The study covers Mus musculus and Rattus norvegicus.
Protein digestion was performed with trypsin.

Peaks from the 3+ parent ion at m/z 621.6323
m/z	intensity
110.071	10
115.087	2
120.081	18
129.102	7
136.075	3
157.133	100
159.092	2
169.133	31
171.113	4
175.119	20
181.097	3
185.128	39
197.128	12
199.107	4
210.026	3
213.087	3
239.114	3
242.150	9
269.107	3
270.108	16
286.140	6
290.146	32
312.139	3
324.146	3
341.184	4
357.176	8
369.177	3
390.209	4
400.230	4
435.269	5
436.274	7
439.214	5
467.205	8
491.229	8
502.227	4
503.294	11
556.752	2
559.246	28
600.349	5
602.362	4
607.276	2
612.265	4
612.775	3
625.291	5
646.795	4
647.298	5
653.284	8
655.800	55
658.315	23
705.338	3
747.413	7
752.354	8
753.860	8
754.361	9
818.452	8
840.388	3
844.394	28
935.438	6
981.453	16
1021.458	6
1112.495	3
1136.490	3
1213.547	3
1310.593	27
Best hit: ALGDPVPTMHWVGPDDR
Match probability: 99%
PTMs: none | Molecular formula: C82H123N23O25S | Precursor mass error: -1.6 ppm | Backbone bonds with an ion: 14 of 16 | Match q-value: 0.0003 | Order taken from the database: A1-L2, P14-D15
Peaks accounted for:
175.119  y1
290.146  y2
502.227  y4
559.246  y5
658.315  y6
844.394  y7
981.453  y8
491.229  y8++
1112.495  y9
556.752  y9++
1213.547  y10
607.276  y10++
1310.593  y11
655.800  y11++
705.338  y12++
753.860  y13++
185.128  b2
242.150  b3
357.176  b4
646.795  y11-H2O++
157.133  a2
169.133  internal PV-CO
171.113  internal LG
181.097  internal PT-H2O
197.128  internal PV
199.107  internal PT
213.087  internal DP
269.107  internal MH
270.108  internal GDP
286.140  internal LGD
324.146  internal HW
369.177  internal GDPV
467.205  internal PTMH
653.284  internal PTMHW
752.354  internal PTMHWV
110.071  immonium H
159.092  immonium W
647.298  y11-H2O++ M+1
754.361  y13++ M+1